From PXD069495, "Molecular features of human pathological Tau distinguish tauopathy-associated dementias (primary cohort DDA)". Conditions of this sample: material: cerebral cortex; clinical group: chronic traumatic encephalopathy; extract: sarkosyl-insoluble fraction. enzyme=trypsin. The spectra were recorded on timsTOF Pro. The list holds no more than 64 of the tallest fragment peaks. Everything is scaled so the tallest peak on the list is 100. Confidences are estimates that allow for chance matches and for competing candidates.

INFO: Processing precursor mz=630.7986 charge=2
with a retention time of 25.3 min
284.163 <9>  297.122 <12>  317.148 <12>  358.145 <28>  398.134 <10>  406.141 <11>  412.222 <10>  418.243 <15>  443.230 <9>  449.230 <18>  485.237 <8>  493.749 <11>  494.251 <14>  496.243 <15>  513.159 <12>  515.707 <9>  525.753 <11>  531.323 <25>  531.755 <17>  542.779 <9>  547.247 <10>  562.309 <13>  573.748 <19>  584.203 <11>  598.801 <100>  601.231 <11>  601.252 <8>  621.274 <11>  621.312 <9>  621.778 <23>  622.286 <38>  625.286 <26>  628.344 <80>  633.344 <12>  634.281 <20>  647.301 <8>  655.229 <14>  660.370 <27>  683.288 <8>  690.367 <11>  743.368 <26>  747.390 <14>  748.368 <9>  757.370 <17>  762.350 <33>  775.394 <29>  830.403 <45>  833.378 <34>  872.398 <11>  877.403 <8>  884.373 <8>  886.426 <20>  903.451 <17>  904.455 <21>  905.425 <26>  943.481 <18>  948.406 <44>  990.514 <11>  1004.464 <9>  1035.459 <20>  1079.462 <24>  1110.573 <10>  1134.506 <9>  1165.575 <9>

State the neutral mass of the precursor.
The value is 1259.583 Da, the product of (m/z − 1.00728) and 2.

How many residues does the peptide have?
Length: 10 residues.

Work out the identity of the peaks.
y3 at 418.24 | y4 at 531.32 | y5 at 660.37 | y6 at 775.39 | y7 at 903.45 | y8^2 at 525.75 | b3 at 358.15 | b5 at 601.23 | y7-NH3 at 886.43 | y7-H2O^2 at 443.23 | y8-CH4SO^2 at 493.75 | b5-NH3 at 584.20 | precursor-CH4SO^2 at 598.80 | precursor-NH3^2 at 622.29

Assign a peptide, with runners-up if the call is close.
#1 (-17.03)-QVM(+15.99)QDELDRK (0.99)

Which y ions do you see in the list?
y3, y4, y5, y6, y7 and y8.